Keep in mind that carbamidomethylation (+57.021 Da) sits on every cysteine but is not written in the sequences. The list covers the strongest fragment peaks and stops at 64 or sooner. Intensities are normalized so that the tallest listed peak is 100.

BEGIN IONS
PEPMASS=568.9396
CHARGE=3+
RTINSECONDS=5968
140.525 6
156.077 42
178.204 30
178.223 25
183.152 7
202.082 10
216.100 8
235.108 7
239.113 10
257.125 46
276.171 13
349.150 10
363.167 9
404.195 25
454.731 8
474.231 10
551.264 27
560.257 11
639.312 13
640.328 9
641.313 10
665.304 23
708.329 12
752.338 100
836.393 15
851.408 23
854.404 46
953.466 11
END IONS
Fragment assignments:
y1+: 156.077
int(SN): 202.082
int(SQ): 216.100
int(FS): 235.108
y2-H2O+: 239.113
y2+: 257.125
b2+: 276.171
int(SNF): 349.150
int(FSQ): 363.167
y3+: 404.195
b4-H2O+: 474.231
y4+: 551.264
b5+: 639.312
y5+: 665.304
b6-H2O+: 708.329
y6+: 752.338
b7-H2O+: 836.393
y7+: 851.408
b7+: 854.404
b8+: 953.466
Peptide call: FKSEFSQVSNFFTH - 0.99
Modifications: none
Formula: C80H109N19O23
Calculated mass: 1703.7944 Da
Share of listed intensity explained: 81%
Backbone bonds with an ion: 9 of 13
From protein: Histidine-rich glycoprotein (EGK_11809, G7MJ28)
Position in protein: 503-516
Organism: Macaca mulatta

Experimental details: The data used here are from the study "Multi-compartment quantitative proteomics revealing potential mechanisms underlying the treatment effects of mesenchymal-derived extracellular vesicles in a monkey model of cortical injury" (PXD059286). The sample originates from Macaca mulatta. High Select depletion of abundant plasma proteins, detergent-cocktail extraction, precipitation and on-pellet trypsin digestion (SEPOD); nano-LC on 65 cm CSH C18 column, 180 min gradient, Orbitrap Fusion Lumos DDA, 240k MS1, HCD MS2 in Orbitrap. The sample: material: depleted plasma; health: cortical injury of primary motor cortex; time: 14 days after injury (before second infusion). Protein cleavage by trypsin. Mass spectrometer Orbitrap Fusion Lumos, fragmentation HCD.